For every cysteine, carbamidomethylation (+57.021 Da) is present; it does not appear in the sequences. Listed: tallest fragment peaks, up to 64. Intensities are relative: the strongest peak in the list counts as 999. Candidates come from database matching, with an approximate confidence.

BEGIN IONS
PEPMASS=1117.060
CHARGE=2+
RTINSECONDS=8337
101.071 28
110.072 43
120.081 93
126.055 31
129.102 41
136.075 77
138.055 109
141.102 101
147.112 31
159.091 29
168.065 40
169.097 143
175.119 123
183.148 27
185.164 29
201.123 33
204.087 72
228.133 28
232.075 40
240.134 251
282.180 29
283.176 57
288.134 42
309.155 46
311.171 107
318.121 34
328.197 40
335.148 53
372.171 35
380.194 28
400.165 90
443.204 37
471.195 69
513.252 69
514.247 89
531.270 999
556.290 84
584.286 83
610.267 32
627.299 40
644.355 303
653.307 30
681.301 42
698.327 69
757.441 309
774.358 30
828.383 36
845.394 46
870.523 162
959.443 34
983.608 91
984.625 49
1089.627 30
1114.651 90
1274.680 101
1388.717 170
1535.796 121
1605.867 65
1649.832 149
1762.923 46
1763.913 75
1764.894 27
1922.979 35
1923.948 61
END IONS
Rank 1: APAACLNFNCMLILLPVCR - 99%
Modifications: only the fixed ones; Intensity explained: 78%; Protein's organism: Mus musculus; Measured neutral mass: 2232.105 Da; Stretches of unproven order: A1-P2, P16-V17
Fragment ions: 175.119 (y1), 335.148 (y2), 531.270 (y4), 644.355 (y5), 757.441 (y6), 870.523 (y7), 983.608 (y8), 1114.651 (y9), 1274.680 (y10), 1388.717 (y11), 1535.796 (y12), 1649.832 (y13), 1762.923 (y14), 169.097 (b2), 240.134 (b3), 311.171 (b4), 471.195 (b5), 584.286 (b6), 698.327 (b7), 845.394 (b8), 959.443 (b9), 318.121 (y2-NH3), 514.247 (y4-NH3), 681.301 (b7-NH3), 141.102 (a2), 283.176 (a4), 443.204 (a5), 556.290 (a6), 228.133 (LN internal), 232.075 (AC internal), 400.165 (PAAC internal), 513.252 (PAACL internal), 120.081 (immonium F), 1763.913 (y14 13C)

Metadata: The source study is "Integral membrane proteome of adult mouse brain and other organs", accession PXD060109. Origin (species): Mus musculus. Recorded for this sample: genotype: wild type; material: lung; extract: integral membrane fraction (carbonate-extracted); time: adult. Digested with trypsin.